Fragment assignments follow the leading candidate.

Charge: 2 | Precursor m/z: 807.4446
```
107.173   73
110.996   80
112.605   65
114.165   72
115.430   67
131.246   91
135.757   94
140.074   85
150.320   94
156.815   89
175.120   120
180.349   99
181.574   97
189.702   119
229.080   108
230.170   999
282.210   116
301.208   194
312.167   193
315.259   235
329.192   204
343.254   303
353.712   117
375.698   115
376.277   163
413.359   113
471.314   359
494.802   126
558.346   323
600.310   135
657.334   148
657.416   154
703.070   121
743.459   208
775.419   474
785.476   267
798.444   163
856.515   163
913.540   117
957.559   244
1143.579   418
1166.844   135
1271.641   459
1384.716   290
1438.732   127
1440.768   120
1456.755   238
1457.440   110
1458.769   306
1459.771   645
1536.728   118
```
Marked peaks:
175.120,y(1)
329.192,y(3)
600.310,y(6)
657.334,y(7)
1143.579,y(12)
1271.641,y(13)
343.254,b(1)
471.314,b(2)
558.346,b(3)
657.416,b(4)
785.476,b(5)
856.515,b(6)
957.559,b(7)
312.167,y(3)-NH3
315.259,a(1)
798.444,precursor-H2O²⁺
230.170,whole tag
First choice: (tmt)-LQSVQATGPSSPGR
Conf.: very high, 99%
Mods: a TMT 6/10/11-plex tag on the N-terminus | Theoretical neutral mass: 1612.8736 Da | Bond coverage: 10 of 13 | Measured neutral mass: 1612.875 Da | Stretches of unproven order: P9-S11, P12-G13

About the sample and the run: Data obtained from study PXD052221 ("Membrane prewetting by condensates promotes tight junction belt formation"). This sample is of Canis lupus familiaris origin. Experimental condition: strain: MDCK-II. enzyme=trypsin. The peptides were measured on Orbitrap Fusion Lumos.